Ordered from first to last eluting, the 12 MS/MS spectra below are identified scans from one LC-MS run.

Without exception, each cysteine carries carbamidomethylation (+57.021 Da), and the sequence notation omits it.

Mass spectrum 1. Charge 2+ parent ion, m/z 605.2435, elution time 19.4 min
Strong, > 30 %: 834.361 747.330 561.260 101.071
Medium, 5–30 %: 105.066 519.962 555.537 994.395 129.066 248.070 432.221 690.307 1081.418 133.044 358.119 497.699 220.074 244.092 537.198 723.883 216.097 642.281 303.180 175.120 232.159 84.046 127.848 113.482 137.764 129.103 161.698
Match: GASCSGEEEGAR
P(correct): 99%
Order not shown by the fragments: G1-A2, G10-A11
What each peak is: 84.046: imm E-18, 101.071: a2, 129.066: b2, 133.044: imm C(cam), 175.120: y1, 216.097: b3, 220.074: int SC-28, 248.070: int SC, 303.180: y3, 358.119: b4-18, 432.221: y4, 497.699: y9^2+, 561.260: y5, 690.307: y6, 747.330: y7, 834.361: y8, 994.395: y9, 1081.418: y10

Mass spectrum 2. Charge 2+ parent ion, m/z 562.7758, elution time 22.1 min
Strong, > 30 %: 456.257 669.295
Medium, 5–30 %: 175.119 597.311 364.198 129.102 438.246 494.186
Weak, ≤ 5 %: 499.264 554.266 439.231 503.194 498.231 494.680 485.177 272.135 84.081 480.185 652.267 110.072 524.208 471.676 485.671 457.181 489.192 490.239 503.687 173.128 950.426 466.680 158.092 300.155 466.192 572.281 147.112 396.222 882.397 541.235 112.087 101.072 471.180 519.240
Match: AGPGDRDPPSR
P(correct): 90%
Order not shown by the fragments: A1-D5, P8-S10
What each peak is: 101.072: a2, 112.087: imm R-17, 158.092: y1-17, 175.119: y1, 272.135: int DR, 364.198: y6^2+, 438.246: y4-18, 439.231: y4-17, 456.257: y4, 490.239: y9-17^2+, 541.235: int PGDRD, 554.266: b6, 652.267: b7-17, 669.295: b7, 882.397: y8-17, 950.426: b10

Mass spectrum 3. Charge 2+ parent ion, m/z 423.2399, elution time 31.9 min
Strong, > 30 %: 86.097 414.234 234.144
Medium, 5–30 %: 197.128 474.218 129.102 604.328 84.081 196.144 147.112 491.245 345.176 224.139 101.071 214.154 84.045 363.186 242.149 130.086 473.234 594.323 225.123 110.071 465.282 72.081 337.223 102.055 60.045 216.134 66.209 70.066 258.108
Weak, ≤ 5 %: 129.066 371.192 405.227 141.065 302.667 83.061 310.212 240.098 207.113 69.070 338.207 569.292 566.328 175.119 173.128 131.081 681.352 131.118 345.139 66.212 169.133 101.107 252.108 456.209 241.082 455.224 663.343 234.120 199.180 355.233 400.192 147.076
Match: QLIQESK
P(correct): 99%
Order not shown by the fragments: Q1-L2
What each peak is: 60.045: imm S, 84.045: imm E-18, 84.081: imm K-17, 86.097: imm L/I, 101.071: a1, 101.107: imm K, 102.055: imm E, 129.102: y1-18, 130.086: y1-17, 147.112: y1, 214.154: a2, 216.134: y2-18, 224.139: b2-18, 225.123: b2-17, 234.144: y2, 240.098: int QE-18, 242.149: b2, 258.108: int QE, 302.667: y5^2+, 337.223: b3-18, 338.207: b3-17, 345.139: int QES, 345.176: y3-18, 355.233: b3, 363.186: y3, 371.192: int IQE, 414.234: precursor-18^2+, 465.282: b4-18, 473.234: y4-18, 474.218: y4-17, 491.245: y4, 594.323: b5-18, 604.328: y5, 681.352: b6-18

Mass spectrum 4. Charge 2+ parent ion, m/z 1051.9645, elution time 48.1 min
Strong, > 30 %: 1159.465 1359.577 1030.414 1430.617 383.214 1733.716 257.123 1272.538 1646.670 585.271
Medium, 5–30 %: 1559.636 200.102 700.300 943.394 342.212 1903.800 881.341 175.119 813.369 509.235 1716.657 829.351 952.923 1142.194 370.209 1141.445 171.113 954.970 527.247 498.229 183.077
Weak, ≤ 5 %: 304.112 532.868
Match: AQGLSSEASIESNEDSDHAR
P(correct): 99%
Order not shown by the fragments: A1-Q2, S16-D17, H18-A19
What each peak is: 171.113: int GL, 175.119: y1, 183.077: b2-17, 200.102: b2, 257.123: b3, 304.112: int SSE, 342.212: a4, 370.209: b4, 383.214: y3, 527.247: b6-17, 585.271: y5, 700.300: y6, 813.369: b9-18, 829.351: y7, 943.394: y8, 1030.414: y9, 1141.445: y10-18, 1159.465: y10, 1272.538: y11, 1359.577: y12, 1430.617: y13, 1559.636: y14, 1646.670: y15, 1733.716: y16, 1903.800: y18

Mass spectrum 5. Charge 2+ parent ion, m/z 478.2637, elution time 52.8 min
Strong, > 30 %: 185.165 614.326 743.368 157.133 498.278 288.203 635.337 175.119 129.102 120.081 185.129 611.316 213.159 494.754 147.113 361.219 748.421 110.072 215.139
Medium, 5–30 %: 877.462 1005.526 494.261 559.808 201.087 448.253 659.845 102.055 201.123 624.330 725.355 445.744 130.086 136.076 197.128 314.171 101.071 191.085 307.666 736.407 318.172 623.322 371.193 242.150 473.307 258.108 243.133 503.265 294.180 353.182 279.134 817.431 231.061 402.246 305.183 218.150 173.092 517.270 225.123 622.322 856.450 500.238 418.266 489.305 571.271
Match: VIEPNDLR
P(correct): 99%
Order not shown by the fragments: N5-D6
What each peak is: 102.055: imm E, 175.119: y1, 185.165: a2, 213.159: b2, 288.203: y2, 307.666: y5^2+, 517.270: y4, 614.326: y5, 725.355: y6-18, 743.368: y6, 856.450: y7

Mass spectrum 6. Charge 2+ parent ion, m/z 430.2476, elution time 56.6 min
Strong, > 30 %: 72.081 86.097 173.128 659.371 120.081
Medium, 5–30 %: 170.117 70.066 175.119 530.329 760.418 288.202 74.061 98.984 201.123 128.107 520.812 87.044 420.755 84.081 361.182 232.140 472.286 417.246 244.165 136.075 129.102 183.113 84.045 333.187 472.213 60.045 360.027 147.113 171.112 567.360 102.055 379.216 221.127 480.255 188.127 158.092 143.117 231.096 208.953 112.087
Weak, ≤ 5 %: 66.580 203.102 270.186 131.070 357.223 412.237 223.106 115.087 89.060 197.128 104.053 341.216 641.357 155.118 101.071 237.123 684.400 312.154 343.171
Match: VTEIELR
P(correct): 99%
Order not shown by the fragments: none
What each peak is: 72.081: imm V, 74.061: imm T, 84.045: imm E-18, 86.097: imm L/I, 102.055: imm E, 112.087: imm R-17, 158.092: y1-17, 173.128: a2, 175.119: y1, 183.113: b2-18, 201.123: b2, 203.102: int TE-28, 231.096: int TE, 288.202: y2, 312.154: b3-18, 417.246: y3, 530.329: y4, 641.357: y5-18, 659.371: y5, 760.418: y6

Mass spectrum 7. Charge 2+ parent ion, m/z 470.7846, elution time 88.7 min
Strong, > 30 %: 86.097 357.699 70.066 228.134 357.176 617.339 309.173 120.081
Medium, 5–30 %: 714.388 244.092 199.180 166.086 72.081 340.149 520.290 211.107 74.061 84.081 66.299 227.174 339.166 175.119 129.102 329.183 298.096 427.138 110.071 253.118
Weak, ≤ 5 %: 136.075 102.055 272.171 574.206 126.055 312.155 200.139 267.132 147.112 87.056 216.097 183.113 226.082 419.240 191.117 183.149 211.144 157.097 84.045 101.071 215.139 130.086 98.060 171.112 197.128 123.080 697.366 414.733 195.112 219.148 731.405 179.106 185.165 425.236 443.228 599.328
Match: LLPPTFPR
P(correct): 99%
Order not shown by the fragments: none
What each peak is: 70.066: imm P, 74.061: imm T, 86.097: imm L/I, 120.081: imm F, 175.119: y1, 183.149: int LP-28, 195.112: int PP, 199.180: a2, 211.144: int LP, 227.174: b2, 272.171: y2, 309.173: y5^2+, 357.699: y6^2+, 419.240: y3, 443.228: int PPTF, 520.290: y4, 599.328: y5-18, 617.339: y5, 697.366: y6-17, 714.388: y6

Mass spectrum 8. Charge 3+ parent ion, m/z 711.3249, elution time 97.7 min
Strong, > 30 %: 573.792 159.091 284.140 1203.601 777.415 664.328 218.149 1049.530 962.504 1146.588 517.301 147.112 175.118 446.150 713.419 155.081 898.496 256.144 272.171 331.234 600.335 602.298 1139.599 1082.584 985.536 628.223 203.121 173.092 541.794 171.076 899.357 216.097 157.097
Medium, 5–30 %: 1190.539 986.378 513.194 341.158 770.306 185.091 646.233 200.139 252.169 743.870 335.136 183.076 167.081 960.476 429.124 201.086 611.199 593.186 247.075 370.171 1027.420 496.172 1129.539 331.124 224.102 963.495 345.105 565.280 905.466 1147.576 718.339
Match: EATNDDPWGPSGQLM[Oxidation]GEIAK
P(correct): 99%
Order not shown by the fragments: E1-A2, T3-D6, P7-W8, G16-E17
What each peak is: 147.112: y1, 155.081: int GP, 157.097: int PS-28, 159.091: imm W, 167.081: int PS-18, 173.092: a2, 183.076: b2-18, 185.091: int PS, 200.139: y2-18, 201.086: b2, 216.097: int TN, 218.149: y2, 256.144: int PW-28, 284.140: int PW, 331.124: int TND, 331.234: y3, 341.158: int PWG, 345.105: int NDD, 370.171: int PSGQ, 446.150: int TNDD, 513.194: b5-18, 517.301: y5, 541.794: y11-64^2+, 565.280: y11-17^2+, 573.792: y11^2+, 600.335: y6-64, 602.298: y12^2+, 628.223: b6-18, 646.233: b6, 664.328: y6, 713.419: y7-64, 743.870: y14^2+, 777.415: y7, 898.496: y9-64, 905.466: y8, 962.504: y9, 986.378: b9, 1049.530: y10, 1082.584: y11-64, 1129.539: y11-17, 1139.599: y12-64, 1146.588: y11, 1203.601: y12

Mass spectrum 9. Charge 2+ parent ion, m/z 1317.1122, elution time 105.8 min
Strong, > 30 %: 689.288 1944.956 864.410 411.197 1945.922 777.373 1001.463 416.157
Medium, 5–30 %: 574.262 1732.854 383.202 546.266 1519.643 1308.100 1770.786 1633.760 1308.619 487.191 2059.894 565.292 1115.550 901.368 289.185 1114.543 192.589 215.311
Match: TTAHYDPDTQEFILHSPDFEAAK
P(correct): 90%
Order not shown by the fragments: T1-H4, P7-D8, T9-I13, P17-D18, F19-E20, A21-K23
What each peak is: 289.185: y3, 383.202: a4, 411.197: b4, 416.157: int HYD, 487.191: int AHYD, 546.266: a5, 565.292: y5, 574.262: b5, 689.288: b6, 777.373: y7, 864.410: y8, 901.368: b8, 1001.463: y9, 1114.543: y10, 1115.550: y10 13C, 1308.100: precursor-18^2+, 1308.619: precursor-17^2+, 1519.643: b13, 1732.854: y15, 1944.956: y17

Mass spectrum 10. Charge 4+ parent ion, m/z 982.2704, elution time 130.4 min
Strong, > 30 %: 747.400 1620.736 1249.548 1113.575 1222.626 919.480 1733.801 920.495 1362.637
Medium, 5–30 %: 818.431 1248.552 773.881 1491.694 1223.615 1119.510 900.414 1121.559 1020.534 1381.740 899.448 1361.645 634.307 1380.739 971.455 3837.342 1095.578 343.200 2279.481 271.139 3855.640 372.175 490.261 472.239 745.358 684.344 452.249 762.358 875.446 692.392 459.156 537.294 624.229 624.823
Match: EKDSAPTAVTIPVAPTVVNAAAPSTTTLTTTTAGTVSEVR
P(correct): 90%
Order not shown by the fragments: E1-V9, T10-I11, P12-A14, P15-L28, G34-V36, S37-R40
What each peak is: 490.261: y4, 747.400: y7, 818.431: y8, 899.448: b9, 919.480: y9, 1020.534: y10, 1095.578: b11-18, 1113.575: b11, 1121.559: y11, 1222.626: y12, 1380.739: b14, 1381.740: b14 13C

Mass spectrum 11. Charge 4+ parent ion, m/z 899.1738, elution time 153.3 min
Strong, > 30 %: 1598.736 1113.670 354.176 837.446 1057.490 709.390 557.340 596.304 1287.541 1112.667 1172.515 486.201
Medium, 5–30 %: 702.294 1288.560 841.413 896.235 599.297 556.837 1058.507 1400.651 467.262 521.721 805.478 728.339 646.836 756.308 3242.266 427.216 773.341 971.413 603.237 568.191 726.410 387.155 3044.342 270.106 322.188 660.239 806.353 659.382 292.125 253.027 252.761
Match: QEESEVAESAVPQQLELQPTIDDSELENYFR
P(correct): 90%
Order not shown by the fragments: Q1-E3, S4-E5, E8-Q18, P19-T20, S24-E25, N28-Y29, F30-R31
What each peak is: 322.188: y2, 354.176: int PQQ, 387.155: b3, 467.262: int PQQL, 596.304: int PQQLE, 599.297: y4, 603.237: b5, 702.294: b6, 709.390: int PQQLEL, 728.339: y5, 756.308: b7-17, 773.341: b7, 841.413: y6, 971.413: b9-18, 1057.490: y8, 1172.515: y9, 1287.541: y10, 1400.651: y11, 1598.736: y13

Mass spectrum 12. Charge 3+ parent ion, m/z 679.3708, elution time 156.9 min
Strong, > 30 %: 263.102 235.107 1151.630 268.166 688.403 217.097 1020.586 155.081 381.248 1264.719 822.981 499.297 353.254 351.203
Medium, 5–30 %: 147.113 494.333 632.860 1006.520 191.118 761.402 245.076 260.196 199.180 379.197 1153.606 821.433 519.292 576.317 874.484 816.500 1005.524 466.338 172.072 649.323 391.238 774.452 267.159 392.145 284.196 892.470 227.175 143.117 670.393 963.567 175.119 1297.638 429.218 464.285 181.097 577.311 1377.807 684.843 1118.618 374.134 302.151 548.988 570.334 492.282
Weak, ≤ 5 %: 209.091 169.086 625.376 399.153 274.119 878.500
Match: FDEPGLILMGFKPTVMLK
P(correct): 99%
Order not shown by the fragments: F1-D2, G5-L6, P13-V15
What each peak is: 147.113: y1, 155.081: int PG, 199.180: int LI-28, 227.175: int LI, 235.107: a2, 245.076: int DE, 260.196: y2, 263.102: b2, 268.166: int PGL, 284.196: int GLI, 302.151: int LMG, 374.134: b3-18, 381.248: int PGLI, 391.238: y3, 392.145: b3, 399.153: int DEPG, 429.218: int PTVM, 494.333: int PGLIL, 548.988: y15^3+, 576.317: y10^2+, 625.376: int PGLILM, 632.860: y11^2+, 670.393: y6-18, 688.403: y6, 774.452: y14^2+, 816.500: y7, 822.981: y15^2+, 878.500: y16-18^2+, 963.567: y8, 1020.586: y9, 1151.630: y10, 1264.719: y11, 1377.807: y12

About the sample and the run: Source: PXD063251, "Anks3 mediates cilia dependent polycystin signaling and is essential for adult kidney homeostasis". Sampled organism(s): Mus musculus. Recorded for this sample: strain: Pkd1 flox/flox; Pax8rtTA; TetOCre; material: primary kidney cell culture; extract: anti-Anks3 immunoprecipitate, 75 kDa gel band. Peptides were generated by digestion with trypsin. MS instrument: Q Exactive Plus.